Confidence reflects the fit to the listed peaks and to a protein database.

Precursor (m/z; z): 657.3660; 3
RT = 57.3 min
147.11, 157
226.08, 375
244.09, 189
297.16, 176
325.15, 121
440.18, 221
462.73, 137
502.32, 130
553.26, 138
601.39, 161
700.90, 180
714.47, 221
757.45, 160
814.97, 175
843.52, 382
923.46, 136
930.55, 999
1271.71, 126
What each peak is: y1 147.11, y4 502.32, y5 601.39, y6 714.47, y7 843.52, y8 930.55, y11 1271.71, b2 244.09, b2-H2O 226.08, b3-H2O 325.15, b4-H2O 440.18, b5-H2O 553.26, b8-H2O 923.46, b8-NH3 2+ 462.73
Ranked matches: {"ENVDLKNQVSELVELLK": "confident, 99%"}
Elemental formula: C86H148N22O30; Calculated mass: 1969.0732 Da; Precursor error: +1.5 ppm; Intensity explained: 83%; Bonds covered: 8 of 16; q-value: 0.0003; Neutral mass: 1969.076 Da; Order taken from the database: E1-N2, V3-K6, N7-V9, E14-L16

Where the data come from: Biological source: Nezara viridula. Recorded for this sample: material: salivary glands; sex and stage: mature female; extract: soluble protein extract, trypsin digest. The peptides come from proteins digested with trypsin. For these measurements the instrument was Q Exactive Plus.